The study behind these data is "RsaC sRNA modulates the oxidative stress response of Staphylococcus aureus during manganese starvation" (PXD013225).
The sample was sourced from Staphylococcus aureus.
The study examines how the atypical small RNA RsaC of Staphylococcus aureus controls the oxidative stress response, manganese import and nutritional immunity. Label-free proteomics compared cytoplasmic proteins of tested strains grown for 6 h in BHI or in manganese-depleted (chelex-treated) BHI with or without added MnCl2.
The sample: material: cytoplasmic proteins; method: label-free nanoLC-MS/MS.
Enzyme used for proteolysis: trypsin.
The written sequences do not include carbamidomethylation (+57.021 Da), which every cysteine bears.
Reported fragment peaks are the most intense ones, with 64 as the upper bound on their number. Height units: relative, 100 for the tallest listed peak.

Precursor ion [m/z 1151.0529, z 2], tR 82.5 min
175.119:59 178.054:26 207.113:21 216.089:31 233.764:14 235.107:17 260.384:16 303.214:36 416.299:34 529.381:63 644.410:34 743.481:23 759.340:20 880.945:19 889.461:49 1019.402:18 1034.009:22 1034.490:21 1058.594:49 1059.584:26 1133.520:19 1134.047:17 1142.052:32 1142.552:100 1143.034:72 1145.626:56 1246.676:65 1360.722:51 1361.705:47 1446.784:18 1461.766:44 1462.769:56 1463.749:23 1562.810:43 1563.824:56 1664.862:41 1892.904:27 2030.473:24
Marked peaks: y1 +R (175.119); y2 +K (303.214); y3 +L (416.299); y4 +I (529.381); y5 +D (644.410); y6 +V (743.481); y9 +SNN (1058.594); y10 +S (1145.626); y11 +T (1246.676); y12 +N (1360.722); y13 +T (1461.766); y14 +T (1562.810); y16(2+) +NT (889.461); y19(2+) +SSN(deam) (1034.009); b2 +SF (235.107); y16-NH3(2+) (880.945); a2 (207.113); p-H2O(2+) (1142.052); p-NH3(2+) (1142.552); y13 M+1 (1462.769); y14 M+1 (1563.824)
Sequence: SFSSN(deam)NTTTNTSSNNVDILKR
Posterior probability: 0.85
Runners-up: SFSSNNTTTN(deam)TSSNNVDILKR (confidence 0.05)
These differ only in where the modification sits.
Chemical formula: C93H153N29O39
Theoretical neutral mass: 2300.0880 Da
Error: +1.4 ppm
Matched intensity: 67%
Backbone bonds with an ion: 14 of 20
From protein: Cell cycle protein GpsB (gpsB, Q99U42)
Precursor neutral mass: 2300.091 Da